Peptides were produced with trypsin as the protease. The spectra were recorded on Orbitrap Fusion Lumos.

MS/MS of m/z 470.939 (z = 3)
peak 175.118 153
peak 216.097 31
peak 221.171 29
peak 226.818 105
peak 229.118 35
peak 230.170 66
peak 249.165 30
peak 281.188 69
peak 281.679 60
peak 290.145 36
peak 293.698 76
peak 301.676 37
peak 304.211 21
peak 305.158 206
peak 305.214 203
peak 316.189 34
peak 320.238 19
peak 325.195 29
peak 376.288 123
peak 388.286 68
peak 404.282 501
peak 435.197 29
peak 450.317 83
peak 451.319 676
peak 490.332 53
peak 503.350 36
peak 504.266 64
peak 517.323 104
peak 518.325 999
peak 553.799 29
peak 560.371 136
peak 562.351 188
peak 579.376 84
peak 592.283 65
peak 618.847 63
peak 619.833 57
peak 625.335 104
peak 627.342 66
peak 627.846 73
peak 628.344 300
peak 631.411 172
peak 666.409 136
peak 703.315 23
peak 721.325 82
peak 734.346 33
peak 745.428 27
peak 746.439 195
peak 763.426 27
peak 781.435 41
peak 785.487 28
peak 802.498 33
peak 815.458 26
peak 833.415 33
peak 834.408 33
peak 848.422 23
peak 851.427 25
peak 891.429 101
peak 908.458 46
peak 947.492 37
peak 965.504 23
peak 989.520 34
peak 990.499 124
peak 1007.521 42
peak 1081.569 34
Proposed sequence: [TMTpro]-VVGLEYRDR
Probability correct: 99%
Mods: a TMTpro tag on the N-terminus
Molecular formula: C56[13C]7H104N16[15N]2O18
Calculated mass: 1409.7952 Da
Bond coverage: 6 of 8
Observed mass: 1409.795 Da
Residues the ladder does not order: L4-E5, Y6-R7
Fragment annotation: y1 at 175.118, y2 at 290.145, y4++ at 305.158, y6 at 851.427, y7 at 908.458, y8 at 1007.521, y8++ at 504.266, b1 at 404.282, b2 at 503.350, b3 at 560.371, b5 at 802.498, b8++ at 618.847, y4-NH3 at 592.283, y5-NH3 at 721.325, y6-NH3 at 834.408, y7-NH3 at 891.429, y8-H2O at 989.520, y8-NH3 at 990.499, a1 at 376.288, YRD internal at 435.197, cleaved tag at 305.214